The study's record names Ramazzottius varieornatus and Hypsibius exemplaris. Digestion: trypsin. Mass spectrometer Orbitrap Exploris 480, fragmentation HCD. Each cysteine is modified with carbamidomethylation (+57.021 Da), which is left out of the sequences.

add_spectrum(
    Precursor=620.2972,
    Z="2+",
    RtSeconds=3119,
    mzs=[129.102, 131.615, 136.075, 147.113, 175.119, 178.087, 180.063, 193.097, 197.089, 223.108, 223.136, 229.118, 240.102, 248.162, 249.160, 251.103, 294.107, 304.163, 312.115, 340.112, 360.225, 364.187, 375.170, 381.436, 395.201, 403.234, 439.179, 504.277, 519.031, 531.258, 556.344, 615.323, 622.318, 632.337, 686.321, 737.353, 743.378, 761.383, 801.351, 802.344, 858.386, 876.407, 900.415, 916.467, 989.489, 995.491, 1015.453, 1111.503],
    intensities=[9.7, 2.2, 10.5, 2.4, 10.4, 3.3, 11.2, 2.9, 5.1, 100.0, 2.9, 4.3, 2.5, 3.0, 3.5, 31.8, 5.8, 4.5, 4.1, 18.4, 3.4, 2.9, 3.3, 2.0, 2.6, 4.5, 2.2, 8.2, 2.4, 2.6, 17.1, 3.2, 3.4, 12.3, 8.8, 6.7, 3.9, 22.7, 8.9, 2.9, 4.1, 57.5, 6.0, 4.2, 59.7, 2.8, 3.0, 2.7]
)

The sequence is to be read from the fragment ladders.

The precursor, m/z 620.2972 with charge state 2+, has neutral mass 1238.580 Da.

For the y series, read from the C-terminus and start from water plus a proton (19.018):
y1 175.119: +156.101 = R
y2 304.163: +129.044 = E
y3 403.234: +99.071 = V
y4 504.277: +101.043 = T
y5 632.337: +128.060 = Q
y6 761.383: +129.046 = E
y7 876.407: +115.024 = D
y8 989.489: +113.082 = L/I
Final y -> MH+: 250.10 = a gap consistent with S + Y

b ladder as read from the N-terminus, with a proton (1.007) as the base:
b2 251.103: +250.096 = a gap consistent with S + Y
b3 364.187: +113.084 = L/I

Reading, N- to C-terminus: {250.096}LDEQTVER (unresolved stretches are given as masses). Mass does not tell L from I, so L stands for either.

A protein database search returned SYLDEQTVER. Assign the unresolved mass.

250.096 = SY (calculated 250.095)
The peptide's calculated mass is 1238.578 Da.

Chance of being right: 99%
Fragment matches:
* 175.119 = y1
* 304.163 = y2
* 403.234 = y3
* 504.277 = y4
* 632.337 = y5
* 761.383 = y6
* 876.407 = y7
* 989.489 = y8
* 251.103 = b2
* 364.187 = b3
* 743.378 = y6-18
* 858.386 = y7-18
* 223.108 = a2
* 229.118 = int. LD
* 136.075 = immonium Y